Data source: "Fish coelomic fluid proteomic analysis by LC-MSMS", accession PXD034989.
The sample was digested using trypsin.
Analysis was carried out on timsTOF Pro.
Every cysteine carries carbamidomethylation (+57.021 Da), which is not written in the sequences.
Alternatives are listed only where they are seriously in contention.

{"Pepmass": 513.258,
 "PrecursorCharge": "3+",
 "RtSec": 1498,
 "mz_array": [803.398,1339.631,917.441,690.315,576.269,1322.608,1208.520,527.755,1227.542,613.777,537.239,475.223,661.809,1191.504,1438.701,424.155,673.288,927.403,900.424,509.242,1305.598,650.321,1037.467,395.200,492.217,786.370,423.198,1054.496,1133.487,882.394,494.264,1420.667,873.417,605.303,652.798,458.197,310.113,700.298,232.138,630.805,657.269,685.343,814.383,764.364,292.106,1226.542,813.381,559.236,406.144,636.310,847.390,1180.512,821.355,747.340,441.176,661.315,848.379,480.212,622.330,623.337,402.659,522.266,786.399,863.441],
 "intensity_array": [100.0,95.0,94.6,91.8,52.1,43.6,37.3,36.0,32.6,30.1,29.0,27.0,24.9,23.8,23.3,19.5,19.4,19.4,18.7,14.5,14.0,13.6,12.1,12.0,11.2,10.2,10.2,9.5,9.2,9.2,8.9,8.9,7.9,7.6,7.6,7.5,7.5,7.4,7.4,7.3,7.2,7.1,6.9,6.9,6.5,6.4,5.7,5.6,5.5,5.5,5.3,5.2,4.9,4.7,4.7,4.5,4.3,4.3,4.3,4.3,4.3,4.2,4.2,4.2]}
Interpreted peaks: y2 (232.138); y4 (475.223); y5 (576.269); y6 (690.315); y7 (803.398); y8 (917.441); y9 (1054.496); y9(2+) (527.755); y11 (1226.542); y11(2+) (613.777); y12 (1339.631); y13 (1438.701); y4-NH3 (458.197); y6-NH3 (673.288); y7-NH3 (786.370); y8-NH3 (900.424); y9-NH3 (1037.467); y11-H2O (1208.520); y12-NH3 (1322.608); y12-H2O(2+) (661.315); y12-NH3(2+) (661.809); int. GDH (310.113); int. LGDH (423.198); int. GDHN (424.155)
Candidates, best first:
  VVLGDHNLNTNEGR: probable
Mods: none | Molecular formula: C63H104N22O23 | Monoisotopic mass: 1536.7645 Da | Intensity explained: 69% | Cleavages seen: 10 of 13 | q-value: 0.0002 | Neutral mass: 1536.752 Da